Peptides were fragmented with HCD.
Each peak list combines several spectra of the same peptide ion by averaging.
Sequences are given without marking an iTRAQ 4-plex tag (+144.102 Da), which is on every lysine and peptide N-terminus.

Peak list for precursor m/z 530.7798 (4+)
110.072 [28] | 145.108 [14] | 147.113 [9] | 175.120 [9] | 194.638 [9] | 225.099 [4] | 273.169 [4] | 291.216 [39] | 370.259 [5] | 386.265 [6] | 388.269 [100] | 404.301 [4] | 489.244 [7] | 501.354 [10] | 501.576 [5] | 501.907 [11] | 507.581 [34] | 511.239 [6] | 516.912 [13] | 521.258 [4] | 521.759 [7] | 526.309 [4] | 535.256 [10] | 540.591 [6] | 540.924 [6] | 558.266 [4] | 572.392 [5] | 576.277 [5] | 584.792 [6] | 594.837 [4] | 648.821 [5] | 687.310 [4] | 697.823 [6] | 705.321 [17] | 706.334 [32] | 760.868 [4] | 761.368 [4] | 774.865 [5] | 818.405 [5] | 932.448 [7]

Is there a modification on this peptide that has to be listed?
No, none to report.

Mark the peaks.
291.22  y1
388.27  y2
194.64  y2²⁺
501.35  y3
572.39  y4
526.31  y8²⁺
594.84  y9²⁺
273.17  b1
489.24  b3
576.28  b4
705.32  b5
818.41  b6
932.45  b7
535.26  b8²⁺
584.79  b9²⁺
648.82  b10²⁺
706.33  b11²⁺
774.87  b12²⁺
516.91  b12³⁺
540.59  b13³⁺
370.26  y2-H2O
558.27  b4-H2O
687.31  b5-H2O
697.82  b11-NH3²⁺
110.07  imm H
145.11  cleaved tag
540.92  b13³⁺ M+1

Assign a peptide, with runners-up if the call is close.
QSESEINHVQDHALPK
Match confidence: very strong, 99%

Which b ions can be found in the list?
b1, b3, b4, b5, b6, b7, b8, b9, b10, b11, b12 and b13.